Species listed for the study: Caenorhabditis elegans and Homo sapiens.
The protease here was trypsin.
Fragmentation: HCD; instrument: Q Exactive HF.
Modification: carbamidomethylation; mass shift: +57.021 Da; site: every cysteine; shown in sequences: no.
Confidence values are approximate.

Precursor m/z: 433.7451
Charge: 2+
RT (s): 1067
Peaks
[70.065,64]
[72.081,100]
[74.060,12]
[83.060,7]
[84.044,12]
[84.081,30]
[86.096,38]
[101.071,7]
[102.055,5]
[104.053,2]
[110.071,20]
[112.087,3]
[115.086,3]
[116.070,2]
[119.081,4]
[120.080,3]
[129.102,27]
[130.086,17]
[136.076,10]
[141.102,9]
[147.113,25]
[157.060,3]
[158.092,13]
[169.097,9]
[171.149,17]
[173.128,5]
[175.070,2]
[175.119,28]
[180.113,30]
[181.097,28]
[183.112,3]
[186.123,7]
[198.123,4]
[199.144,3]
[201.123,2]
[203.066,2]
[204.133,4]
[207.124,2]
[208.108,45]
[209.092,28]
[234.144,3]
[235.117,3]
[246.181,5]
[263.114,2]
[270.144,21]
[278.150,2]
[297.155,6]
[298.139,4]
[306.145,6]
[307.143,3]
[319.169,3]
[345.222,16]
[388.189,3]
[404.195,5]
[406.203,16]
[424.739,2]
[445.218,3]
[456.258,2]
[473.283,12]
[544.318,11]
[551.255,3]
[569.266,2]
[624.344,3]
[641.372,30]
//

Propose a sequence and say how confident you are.
QPPAQGLR
Assignment confidence: very strong

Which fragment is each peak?
70.065: imm(P)
84.044: imm(Q-NH3)
86.096: imm(L/I)
101.071: a_1
112.087: imm(R-NH3)
158.092: y_1-NH3
175.119: y_1
198.123: a_2
208.108: b_2-H2O
209.092: b_2-NH3
297.155: int(PAQ)
306.145: b_3-NH3
345.222: y_3
424.739: precursor-H2O(2+)
456.258: y_4-NH3
473.283: y_4
544.318: y_5
624.344: y_6-NH3
641.372: y_6

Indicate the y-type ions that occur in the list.
y1, y3, y4, y5 and y6.

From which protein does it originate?
Reduced folate transporter (SLC19A1, P41440, Homo sapiens), residues 466 to 473.

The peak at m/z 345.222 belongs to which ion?
At m/z 345.222 the ion is y_3, which denotes the last 3 residues (GLR), charge 1+.